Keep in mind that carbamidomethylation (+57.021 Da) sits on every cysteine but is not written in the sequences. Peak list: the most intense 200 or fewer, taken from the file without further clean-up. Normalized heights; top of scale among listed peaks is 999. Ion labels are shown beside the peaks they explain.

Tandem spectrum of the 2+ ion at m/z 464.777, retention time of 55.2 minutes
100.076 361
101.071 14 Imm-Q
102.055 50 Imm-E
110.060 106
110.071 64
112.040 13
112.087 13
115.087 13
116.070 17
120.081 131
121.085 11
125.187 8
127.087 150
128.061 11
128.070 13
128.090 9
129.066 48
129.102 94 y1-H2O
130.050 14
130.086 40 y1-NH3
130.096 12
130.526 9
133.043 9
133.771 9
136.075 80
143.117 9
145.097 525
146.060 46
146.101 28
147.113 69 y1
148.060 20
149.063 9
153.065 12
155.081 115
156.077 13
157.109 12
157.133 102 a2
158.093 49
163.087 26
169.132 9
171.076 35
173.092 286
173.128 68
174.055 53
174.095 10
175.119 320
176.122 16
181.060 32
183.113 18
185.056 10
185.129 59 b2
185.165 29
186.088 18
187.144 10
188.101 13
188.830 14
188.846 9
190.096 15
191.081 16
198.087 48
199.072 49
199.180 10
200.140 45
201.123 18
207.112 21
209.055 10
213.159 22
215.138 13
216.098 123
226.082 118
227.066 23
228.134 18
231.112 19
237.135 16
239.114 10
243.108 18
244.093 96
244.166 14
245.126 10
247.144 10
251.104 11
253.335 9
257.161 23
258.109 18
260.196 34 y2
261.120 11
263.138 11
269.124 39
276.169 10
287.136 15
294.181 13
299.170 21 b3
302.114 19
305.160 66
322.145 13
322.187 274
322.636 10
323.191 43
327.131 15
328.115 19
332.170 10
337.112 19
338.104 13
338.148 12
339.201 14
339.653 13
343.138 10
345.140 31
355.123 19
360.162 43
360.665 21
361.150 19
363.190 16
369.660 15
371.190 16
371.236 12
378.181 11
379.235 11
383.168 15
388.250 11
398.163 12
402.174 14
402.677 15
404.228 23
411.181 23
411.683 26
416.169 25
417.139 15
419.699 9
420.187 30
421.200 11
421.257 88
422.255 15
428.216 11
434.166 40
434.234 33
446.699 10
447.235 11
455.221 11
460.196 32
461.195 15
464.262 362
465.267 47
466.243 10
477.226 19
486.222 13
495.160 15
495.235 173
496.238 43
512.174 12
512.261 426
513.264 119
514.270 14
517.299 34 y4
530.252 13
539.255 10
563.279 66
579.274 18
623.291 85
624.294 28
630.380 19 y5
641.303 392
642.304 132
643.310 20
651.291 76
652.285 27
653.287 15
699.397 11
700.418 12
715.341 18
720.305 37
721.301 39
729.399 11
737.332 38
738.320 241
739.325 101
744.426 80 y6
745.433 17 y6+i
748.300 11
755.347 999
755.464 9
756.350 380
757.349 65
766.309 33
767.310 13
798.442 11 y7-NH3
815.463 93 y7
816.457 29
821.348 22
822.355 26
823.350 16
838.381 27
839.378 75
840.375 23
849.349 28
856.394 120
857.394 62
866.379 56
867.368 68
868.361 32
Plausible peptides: {"IANIEQIK": "good"}
Molecular formula: C41H73N11O13
Theoretical neutral mass: 927.5389 Da
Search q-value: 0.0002

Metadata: Protease for the digest: trypsin. Which fragmentation method? HCD.